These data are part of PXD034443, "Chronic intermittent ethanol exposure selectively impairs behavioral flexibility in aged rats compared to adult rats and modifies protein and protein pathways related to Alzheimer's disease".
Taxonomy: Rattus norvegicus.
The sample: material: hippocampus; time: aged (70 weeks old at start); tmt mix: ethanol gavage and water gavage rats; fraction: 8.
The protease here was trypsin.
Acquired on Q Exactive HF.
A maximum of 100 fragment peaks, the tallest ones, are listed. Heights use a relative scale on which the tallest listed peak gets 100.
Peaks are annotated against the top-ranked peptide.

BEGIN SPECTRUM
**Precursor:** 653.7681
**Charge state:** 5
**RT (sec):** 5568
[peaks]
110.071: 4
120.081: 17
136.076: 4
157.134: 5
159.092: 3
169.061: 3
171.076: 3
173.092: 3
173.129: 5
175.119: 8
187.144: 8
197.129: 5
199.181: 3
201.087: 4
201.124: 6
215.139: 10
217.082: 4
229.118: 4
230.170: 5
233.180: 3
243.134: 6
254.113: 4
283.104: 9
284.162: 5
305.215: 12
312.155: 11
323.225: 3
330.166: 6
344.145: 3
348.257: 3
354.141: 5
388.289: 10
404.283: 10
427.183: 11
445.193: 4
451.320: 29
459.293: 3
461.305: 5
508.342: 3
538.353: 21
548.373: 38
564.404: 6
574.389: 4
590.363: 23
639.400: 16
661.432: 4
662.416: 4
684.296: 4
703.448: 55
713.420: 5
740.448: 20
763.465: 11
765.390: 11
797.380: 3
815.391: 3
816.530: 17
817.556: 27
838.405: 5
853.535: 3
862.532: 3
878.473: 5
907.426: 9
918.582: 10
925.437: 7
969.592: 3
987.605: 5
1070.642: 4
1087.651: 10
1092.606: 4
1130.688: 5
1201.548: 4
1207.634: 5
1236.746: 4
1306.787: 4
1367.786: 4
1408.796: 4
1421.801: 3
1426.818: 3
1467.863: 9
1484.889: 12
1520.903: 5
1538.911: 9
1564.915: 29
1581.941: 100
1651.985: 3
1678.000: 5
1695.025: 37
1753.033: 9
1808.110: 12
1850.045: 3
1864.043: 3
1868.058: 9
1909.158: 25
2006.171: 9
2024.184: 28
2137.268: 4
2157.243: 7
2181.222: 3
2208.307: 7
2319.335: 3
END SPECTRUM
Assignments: 175.119 = y1 +R; 817.556 = y4 +K[+304.2071]PL; 1130.688 = y7 +PTD; 1484.889 = y10 +PTR; 1581.941 = y11 +P; 1695.025 = y12 +L; 1808.110 = y13 +I; 1909.158 = y14 +T; 2024.184 = y15 +D; 2137.268 = y16 +L; 2208.307 = y17 +A; 815.391 = b9; 1467.863 = y10-NH3; 1564.915 = y11-NH3; 1678.000 = y12-NH3; 2006.171 = y15-H2O; 2319.335 = y18-H2O; 169.061 = b2-H2O; 283.104 = b3-H2O; 354.141 = b4-H2O; 684.296 = b8-H2O; 797.380 = b9-H2O; 312.155 = int. LDT-H2O; 330.166 = int. LDT; 305.215 = intact tag
Rank 1: EGNASGVSLLEALDTILPPTRPTDK[+304.2071]PLR
Est. probability: 0.90
Runners-up: -
Monoisotopic mass: 3263.8050 Da; Error: -0.3 ppm; Matched intensity: 39%; Backbone bonds with an ion: 12 of 27; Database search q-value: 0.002; Neutral mass: 3263.804 Da; Order taken from the database: E1-L9, L10-E11, P19-R21, P22-D24, K25-L27